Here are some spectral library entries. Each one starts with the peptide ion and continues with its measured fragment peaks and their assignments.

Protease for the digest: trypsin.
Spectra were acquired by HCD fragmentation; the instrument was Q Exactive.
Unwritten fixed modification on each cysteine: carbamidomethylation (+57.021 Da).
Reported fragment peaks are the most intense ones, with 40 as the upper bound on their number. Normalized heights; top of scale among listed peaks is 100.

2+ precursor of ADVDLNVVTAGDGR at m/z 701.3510
96.773 <5>; 98.716 <4>; 120.080 <6>; 129.102 <4>; 136.075 <5>; 159.076 <4> (a2); 175.118 <5> (y1); 187.071 <14> (b2)
187.143 <4>; 201.122 <6> (internal VT); 215.101 <9> (internal DV); 215.137 <4>; 228.133 <5> (internal LN); 229.117 <6> (internal DL); 232.139 <29> (y2); 286.138 <8> (b3)
300.153 <4>; 330.128 <7> (internal DVD); 343.160 <6> (internal DLN); 383.154 <5> (b4-18); 401.165 <25> (b4); 404.187 <16> (y4); 415.178 <9>; 442.228 <9> (internal VDLN)
443.214 <4> (internal DVDL); 475.223 <16> (y5); 486.253 <9> (a5); 514.248 <10> (b5); 541.298 <5>; 576.271 <55> (y6); 611.264 <10> (b6-17); 628.289 <9> (b6)
675.339 <100> (y7); 710.334 <7> (b7-17); 727.357 <13> (b7); 774.406 <38> (y8); 871.421 <4> (y9-17); 888.449 <65> (y9); 1001.533 <18> (y10); 1116.560 <23> (y11)
Confidence: 0.99

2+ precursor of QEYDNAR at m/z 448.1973
63.783 <9>; 63.786 <3>; 70.066 <5>; 72.081 <10>; 74.061 <9>; 83.061 <5>; 84.045 <20> (imm E-18); 84.081 <4>
86.097 <8>; 101.071 <8> (a1); 102.055 <4> (imm E); 129.066 <4>; 129.102 <4>; 136.075 <59> (imm Y); 158.092 <10> (y1-17); 167.081 <5>
169.097 <4>; 175.118 <16> (y1); 195.075 <13>; 212.102 <22>; 213.086 <10>; 230.112 <10> (a2); 240.097 <15> (b2-18); 241.080 <10> (b2-17)
246.155 <12> (y2); 279.097 <6> (internal YD); 311.134 <4> (y5-17^2); 319.647 <10> (y5^2); 343.173 <3> (y3-17); 356.190 <5>; 360.197 <30> (y3); 430.184 <7>
439.191 <100> (precursor-18^2); 458.196 <7> (y4-17); 475.224 <40> (y4); 518.186 <5> (b4-18); 543.287 <7>; 638.286 <48> (y5); 711.369 <5>; 767.324 <6> (y6)
Confidence: 0.99

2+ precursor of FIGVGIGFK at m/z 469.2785
70.066 <4>; 72.081 <8> (imm V); 75.267 <4>; 84.045 <2>; 84.081 <2> (imm K-17); 86.097 <69> (imm L/I); 96.772 <6>; 120.072 <1>
120.074 <2>; 120.080 <81> (imm F); 129.102 <7> (y1-18); 134.993 <3>; 136.075 <4>; 143.118 <1>; 147.112 <4> (y1); 159.113 <1>
175.118 <3>; 185.091 <2>; 187.107 <4>; 214.117 <2> (internal GVG); 233.164 <100> (a2); 261.158 <16> (b2); 294.180 <5> (y2); 318.179 <6> (b3)
351.201 <13> (y3); 389.253 <1>; 402.244 <1>; 429.248 <2>; 464.284 <4> (y4); 473.281 <1>; 503.294 <4>; 513.279 <1>
521.305 <14> (y5); 530.302 <7>; 531.293 <4>; 620.372 <3> (y6); 677.392 <92> (y7); 790.477 <8> (y8); 802.439 <3>; 824.435 <2>
Confidence: 0.99

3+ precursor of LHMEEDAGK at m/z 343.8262
72.081 <19>; 74.061 <9> (y1^2); 84.045 <24> (imm E-18); 84.081 <21> (imm K-17); 86.097 <100> (imm L/I); 88.039 <7> (imm D); 101.071 <14>; 102.055 <20> (imm E)
104.053 <9> (imm M); 110.071 <10> (imm H); 112.087 <6>; 129.102 <32> (y1-18); 130.086 <10> (y1-17); 136.075 <16>; 143.117 <38>; 147.112 <19> (y1)
155.117 <9>; 158.091 <7>; 175.118 <60>; 183.112 <7>; 200.138 <13>; 204.133 <18> (y2); 207.111 <9>; 251.149 <19> (b2)
256.200 <6>; 275.169 <13> (y3); 276.167 <8>; 303.176 <12>; 326.179 <7>; 382.188 <10> (b3); 385.217 <15>; 390.197 <9> (y4)
405.205 <15>; 428.260 <10>; 443.232 <6>; 456.254 <31>; 460.275 <17>; 463.206 <32>; 518.291 <19>; 574.311 <7>
Confidence: 0.99